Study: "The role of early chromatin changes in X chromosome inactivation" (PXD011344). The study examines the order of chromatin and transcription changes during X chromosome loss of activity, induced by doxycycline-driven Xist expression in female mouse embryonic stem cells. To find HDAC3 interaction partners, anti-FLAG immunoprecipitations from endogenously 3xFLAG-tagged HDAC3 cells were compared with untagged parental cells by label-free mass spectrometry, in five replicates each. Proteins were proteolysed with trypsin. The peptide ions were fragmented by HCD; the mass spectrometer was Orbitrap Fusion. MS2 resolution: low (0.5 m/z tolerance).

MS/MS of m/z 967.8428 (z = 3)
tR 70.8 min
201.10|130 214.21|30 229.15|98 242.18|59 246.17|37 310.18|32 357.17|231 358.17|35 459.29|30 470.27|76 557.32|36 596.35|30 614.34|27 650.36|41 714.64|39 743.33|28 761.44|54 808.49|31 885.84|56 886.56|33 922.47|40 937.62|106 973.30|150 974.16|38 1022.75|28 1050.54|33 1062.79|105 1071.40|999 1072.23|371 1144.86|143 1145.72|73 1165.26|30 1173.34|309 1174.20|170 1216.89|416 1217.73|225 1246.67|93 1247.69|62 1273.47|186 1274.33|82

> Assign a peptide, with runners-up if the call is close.
DLQLSGFPVAGNLQSQPVKNGTGPSVYK - high, 99%

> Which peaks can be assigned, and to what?
201.10 = a2 | 229.15 = b2 | 310.18 = y2 | 357.17 = b3 | 358.17 = b3 13C | 470.27 = b4 | 557.32 = b5 | 596.35 = b6-H2O | 614.34 = b6 | 650.36 = y6 | 714.64 = y21+++ | 743.33 = b7-H2O | 761.44 = b7 | 808.49 = y8 | 922.47 = y9 | 937.62 = y18++ | 973.30 = y19++ | 1022.75 = y20++ | 1050.54 = y10 | 1062.79 = y21-NH3++ | 1071.40 = y21++ | 1144.86 = y22++ | 1173.34 = y23++ | 1216.89 = y24++ | 1246.67 = y12 | 1247.69 = y12 13C | 1273.47 = y25++

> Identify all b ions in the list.
b2, b3, b4, b5, b6 and b7.

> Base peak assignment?
The annotation at m/z 1071.40 is y21++, which stands for the last 21 residues (PVAGNLQSQPVKNGTGPSVYK), charge 2+.

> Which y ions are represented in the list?
y2, y6, y8, y9, y10, y12, y18, y19, y20, y21, y22, y23, y24 and y25.